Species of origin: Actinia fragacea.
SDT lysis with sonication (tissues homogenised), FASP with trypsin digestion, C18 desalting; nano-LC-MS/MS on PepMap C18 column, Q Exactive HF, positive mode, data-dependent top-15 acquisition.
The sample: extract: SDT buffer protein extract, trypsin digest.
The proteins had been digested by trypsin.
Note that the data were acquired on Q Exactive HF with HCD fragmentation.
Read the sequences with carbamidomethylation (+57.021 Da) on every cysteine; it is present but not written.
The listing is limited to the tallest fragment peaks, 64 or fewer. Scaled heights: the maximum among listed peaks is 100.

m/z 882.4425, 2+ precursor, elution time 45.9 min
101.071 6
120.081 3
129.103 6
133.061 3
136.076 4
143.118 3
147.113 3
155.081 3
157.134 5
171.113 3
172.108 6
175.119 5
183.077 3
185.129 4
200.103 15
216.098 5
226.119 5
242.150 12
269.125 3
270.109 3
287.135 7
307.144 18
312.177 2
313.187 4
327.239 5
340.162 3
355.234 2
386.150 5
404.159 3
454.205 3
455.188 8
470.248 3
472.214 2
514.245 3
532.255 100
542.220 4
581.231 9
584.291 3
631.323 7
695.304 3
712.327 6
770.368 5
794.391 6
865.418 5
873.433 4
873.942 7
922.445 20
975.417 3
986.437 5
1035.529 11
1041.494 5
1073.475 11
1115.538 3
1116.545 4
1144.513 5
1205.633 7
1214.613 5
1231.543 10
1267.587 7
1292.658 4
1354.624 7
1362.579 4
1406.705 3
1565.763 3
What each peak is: 532.255 = y4, 922.445 = y8, 307.144 = y2, 200.103 = b2, 242.150 = internal IGA, 1035.529 = y9, 455.188 = b5-NH3, 631.323 = y5, 287.135 = b3, 1205.633 = y11, 873.942 = prec-H2O^2+ isotope, 172.108 = a2, 794.391 = y6, 129.103 = y1-H2O, 712.327 = b8-NH3, 101.071 = a1, 386.150 = internal PQC, 865.418 = y7, 226.119 = internal PQ, 1214.613 = b13-H2O, 1292.658 = y12, 136.076 = imm. Y, 873.433 = prec-H2O^2+, 1116.545 = b12-H2O isotope, 542.220 = b6-NH3, 183.077 = b2-NH3, 147.113 = y1, 1115.538 = b12-H2O, 171.113 = internal GL, 340.162 = b4-H2O, 270.109 = b3-NH3, 269.125 = b3-H2O, 514.245 = y4-H2O, 1406.705 = y13, 143.118 = internal GL-CO, 454.205 = b5-H2O, 355.234 = internal LIGA, 472.214 = b5
First choice: QASANSGLIGAYVPQCK
Certainty: 99%
Precursor error: +1.8 ppm; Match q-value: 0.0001; Precursor neutral mass: 1762.870 Da; Cleavage: one end was not made by the enzyme; Residues the ladder does not order: Q1-A2, G7-L8, P14-Q15